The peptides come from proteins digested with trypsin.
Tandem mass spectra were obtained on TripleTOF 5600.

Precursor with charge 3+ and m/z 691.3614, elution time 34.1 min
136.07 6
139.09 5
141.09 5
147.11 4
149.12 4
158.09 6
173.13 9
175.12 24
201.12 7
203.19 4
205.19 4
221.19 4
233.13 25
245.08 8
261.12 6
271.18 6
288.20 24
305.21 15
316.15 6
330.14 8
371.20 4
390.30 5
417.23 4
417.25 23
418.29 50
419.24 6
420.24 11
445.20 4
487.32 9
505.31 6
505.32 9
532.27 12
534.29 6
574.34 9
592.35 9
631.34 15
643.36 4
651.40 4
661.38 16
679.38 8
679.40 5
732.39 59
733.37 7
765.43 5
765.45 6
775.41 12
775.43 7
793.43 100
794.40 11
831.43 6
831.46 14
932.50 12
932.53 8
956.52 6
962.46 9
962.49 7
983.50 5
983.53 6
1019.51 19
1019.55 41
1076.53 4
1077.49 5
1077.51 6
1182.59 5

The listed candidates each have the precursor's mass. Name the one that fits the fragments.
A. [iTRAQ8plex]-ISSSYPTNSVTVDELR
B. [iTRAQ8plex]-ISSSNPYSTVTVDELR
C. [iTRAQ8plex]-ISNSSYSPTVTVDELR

Option B: [iTRAQ8plex]-ISSSNPYSTVTVDELR. Matches (b and y ions) = 11 for A, 15 for B and 11 for C.

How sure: 0.99
Peak annotations: imm(Y) = 136.07; y1-17 = 158.09; internal TV-28 = 173.13; y1 = 175.12; internal TV = 201.12; internal PY-28 = 233.13; internal DE = 245.08; internal PY = 261.12; y2-17 = 271.18; y2 = 288.20; internal TVD = 316.15; a1 = 390.30; y3 = 417.25; b1 = 418.29; b2-18 = 487.32; b2 = 505.32; y4 = 532.27; b3-18 = 574.34; b3 = 592.35; y5 = 631.34; a4 = 651.40; b4-18 = 661.38; b4 = 679.40; y6 = 732.39; b5-18 = 775.43; b5 = 793.43; y7 = 831.46; y8 = 932.50; y9 = 1019.55; y10 = 1182.59